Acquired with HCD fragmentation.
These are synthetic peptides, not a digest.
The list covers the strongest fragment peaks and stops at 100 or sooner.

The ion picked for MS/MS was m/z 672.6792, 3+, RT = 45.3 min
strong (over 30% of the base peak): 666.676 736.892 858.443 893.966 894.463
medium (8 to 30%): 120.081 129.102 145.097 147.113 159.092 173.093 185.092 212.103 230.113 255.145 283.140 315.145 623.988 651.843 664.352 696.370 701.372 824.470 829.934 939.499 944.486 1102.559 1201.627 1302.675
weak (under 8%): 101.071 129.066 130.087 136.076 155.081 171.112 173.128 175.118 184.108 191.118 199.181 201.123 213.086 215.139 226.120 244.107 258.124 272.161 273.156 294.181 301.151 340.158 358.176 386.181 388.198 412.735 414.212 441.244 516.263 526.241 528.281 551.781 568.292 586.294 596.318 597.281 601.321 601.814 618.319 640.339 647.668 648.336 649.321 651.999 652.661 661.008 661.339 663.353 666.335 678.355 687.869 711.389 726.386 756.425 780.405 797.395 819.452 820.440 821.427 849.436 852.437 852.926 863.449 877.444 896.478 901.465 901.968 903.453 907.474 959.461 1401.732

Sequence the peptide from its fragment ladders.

The neutral mass of the precursor (m/z 672.6792, 3+) is 2015.016 Da.

Beginning at water plus a proton (19.018), read the y ions from the C-terminus:
y1 147.113: +128.095 = K
y2 294.181: +147.068 = F
y3 441.244: +147.063 = F
y4 528.281: +87.037 = S
y6 696.370: +168.089 = a gap (could be A + P, in either order)
y7 824.470: +128.100 = K
y8 939.499: +115.029 = D
y9 1102.559: +163.060 = Y
y10 1201.627: +99.068 = V
y11 1302.675: +101.048 = T
y12 1401.732: +99.057 = V
Remainder from the last y ion to MH+: 614.29 = residues left unassigned

b series, read from the N-terminus, starting from a proton (1.007):
b(n) 129.066: +128.059 = a gap (could be Q, or A + G, in either order)
b(n) 230.113: +101.047 = T
b(n) 301.151: +71.038 = A
b(n) 358.176: +57.025 = G

Given the precursor mass, the b ion at 358.176 and the y ion at 1401.732 break bonds that are 257.12 apart: a gap (could be A + W, or E + K, in either order)

The steps fix [gap 128.059]TAG[gap 257.12]VTVYDK[gap 168.089]SFFK, where a mass stands for residues that they leave open.

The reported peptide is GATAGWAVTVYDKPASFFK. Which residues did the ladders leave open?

128.059 = GA (calculated 128.059)
257.12 = WA (calculated 257.116)
168.089 = PA (calculated 168.090)
Calculated mass 2015.015 Da; observed 2015.016 Da.

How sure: secure
Peak assignments:
a2 101.071
F immonium 120.081
b2 129.066
y1-H2O 129.102
y1-NH3 130.087
Y immonium 136.076
internal AT-CO 145.097
y1 147.113
internal AT-H2O 155.081
W immonium 159.092
internal AV 171.112
internal AT 173.093
internal VT-CO 173.128
internal VT 201.123
b3-H2O 212.103
b3 230.113
internal GW 244.107
internal WA 258.124
internal AVT 272.161
a4 273.156
b4-H2O 283.140
y2 294.181
b4 301.151
internal AGW 315.145
b5-H2O 340.158
b5 358.176
internal AGWA 386.181
y7++ 412.735
internal GWAV 414.212
y3 441.244
b6-H2O 526.241
y4 528.281
y9++ 551.781
b7-H2O 597.281
y10++ 601.321
y11++ 651.843
parent-H2O+++ 666.676
y6-H2O 678.355
y6 696.370
y12++ 701.372
y13++ 736.892
b9-H2O 797.395
y14-NH3++ 821.427
y7 824.470
y14++ 829.934
y15-H2O++ 849.436
b17-H2O++ 852.926
y15++ 858.443
y16++ 893.966
y16++ 13C 894.463
b10-H2O 896.478
y8 939.499
y17++ 944.486
y9 1102.559
y10 1201.627
y11 1302.675
y12 1401.732